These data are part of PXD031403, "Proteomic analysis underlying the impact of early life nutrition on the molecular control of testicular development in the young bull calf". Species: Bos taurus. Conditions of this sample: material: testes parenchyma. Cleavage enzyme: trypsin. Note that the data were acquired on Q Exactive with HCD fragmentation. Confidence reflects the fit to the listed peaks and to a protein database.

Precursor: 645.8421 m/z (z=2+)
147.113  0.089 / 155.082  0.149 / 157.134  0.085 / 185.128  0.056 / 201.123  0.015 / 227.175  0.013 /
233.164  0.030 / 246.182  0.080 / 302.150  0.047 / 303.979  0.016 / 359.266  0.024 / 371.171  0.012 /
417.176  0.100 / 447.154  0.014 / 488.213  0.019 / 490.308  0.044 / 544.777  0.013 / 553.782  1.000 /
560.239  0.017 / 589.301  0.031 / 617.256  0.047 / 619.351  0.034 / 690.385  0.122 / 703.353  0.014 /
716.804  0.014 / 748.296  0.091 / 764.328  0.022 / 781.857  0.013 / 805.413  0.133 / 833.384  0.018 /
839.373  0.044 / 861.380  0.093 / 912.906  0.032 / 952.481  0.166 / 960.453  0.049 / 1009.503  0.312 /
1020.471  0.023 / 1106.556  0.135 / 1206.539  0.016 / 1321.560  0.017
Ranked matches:
1. LAPGFDAEMIVK, 0.99
Modifications: none | Chemical formula: C59H95N13O17S | Mass error: +0.5 ppm | Share of listed intensity explained: 83% | Cleavages seen: 11 of 11 | Protein match: Peptidyl-prolyl cis-trans isomerase FKBP9 (FKBP9, Q2KJC8) | Location: 532-543 | Taxon: Bos taurus | Observed mass: 1289.670 Da | Order not fixed by the main ion series: none
Peak assignments:
ion	m/z
y1	147.113
y2	246.182
y3	359.266
y4	490.308
y5	619.351
y6	690.385
y7	805.413
y8	952.481
y9	1009.503
y10	1106.556
y10++	553.782
y11++	589.301
b2	185.128
y10-H2O++	544.777
a2	157.134
PG internal	155.082
PGF internal	302.150
PGFD internal	417.176
DAEM internal	447.154
PGFDA internal	488.213
PGFDAE internal	617.256